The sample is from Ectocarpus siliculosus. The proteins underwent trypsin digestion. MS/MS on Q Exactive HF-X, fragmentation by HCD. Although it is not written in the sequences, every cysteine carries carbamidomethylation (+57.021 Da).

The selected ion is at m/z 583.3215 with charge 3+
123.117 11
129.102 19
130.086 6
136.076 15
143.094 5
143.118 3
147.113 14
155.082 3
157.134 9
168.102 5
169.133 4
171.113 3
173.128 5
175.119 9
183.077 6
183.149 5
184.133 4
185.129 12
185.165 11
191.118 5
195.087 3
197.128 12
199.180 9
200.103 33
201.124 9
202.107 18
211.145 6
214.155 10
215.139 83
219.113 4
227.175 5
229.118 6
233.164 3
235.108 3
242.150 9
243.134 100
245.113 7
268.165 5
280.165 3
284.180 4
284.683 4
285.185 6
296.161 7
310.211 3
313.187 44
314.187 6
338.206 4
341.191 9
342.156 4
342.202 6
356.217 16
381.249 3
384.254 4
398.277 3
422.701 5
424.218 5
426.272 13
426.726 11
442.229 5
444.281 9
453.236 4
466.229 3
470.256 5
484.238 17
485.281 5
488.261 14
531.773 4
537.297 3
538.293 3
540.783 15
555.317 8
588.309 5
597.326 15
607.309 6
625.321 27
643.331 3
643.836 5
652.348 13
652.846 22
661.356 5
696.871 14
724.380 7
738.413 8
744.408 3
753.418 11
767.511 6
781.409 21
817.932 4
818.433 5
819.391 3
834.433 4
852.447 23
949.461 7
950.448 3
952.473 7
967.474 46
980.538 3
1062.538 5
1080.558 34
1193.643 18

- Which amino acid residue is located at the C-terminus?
  Lysine, symbol K.

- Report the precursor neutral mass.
  1746.943 Da, the result of (m/z minus 1.00728) times 3.

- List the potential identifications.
  #1 IELAQLLDAGVHFGHK (firm, 99%)

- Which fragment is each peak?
  - 147.113: y1
- 341.191: y3
- 488.261: y4
- 625.321: y5
- 781.409: y7
- 852.447: y8
- 426.726: y8++
- 967.474: y9
- 484.238: y9++
- 1080.558: y10
- 540.783: y10++
- 1193.643: y11
- 597.326: y11++
- 661.356: y12++
- 696.871: y13++
- 753.418: y14++
- 817.932: y15++
- 243.134: b2
- 356.217: b3
- 555.317: b5
- 129.102: y1-H2O
- 130.086: y1-NH3
- 949.461: y9-H2O
- 950.448: y9-NH3
- 1062.538: y10-H2O
- 531.773: y10-H2O++
- 652.348: y12-H2O++
- 652.846: y12-NH3++
- 744.408: y14-H2O++
- 338.206: b3-H2O
- 537.297: b5-H2O
- 215.139: a2
- 157.134: internal LA-CO
- 185.129: internal LA
- 195.087: internal GH
- 199.180: internal LL-CO
- 200.103: internal AQ
- 201.124: internal LD-CO
- 214.155: internal QL-CO
- 227.175: internal LL
- 229.118: internal LD
- 242.150: internal QL
- 313.187: internal LAQ
- 342.156: internal HFG
- 342.202: internal LLD
- 426.272: internal LAQL
- 442.229: internal ELAQ
- 818.433: y15++ iso1

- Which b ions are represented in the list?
  b2, b3 and b5.

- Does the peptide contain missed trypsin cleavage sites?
  Missed cleavages: none.

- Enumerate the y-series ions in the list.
  y1, y3, y4, y5, y7, y8, y9, y10, y11, y12, y13, y14 and y15.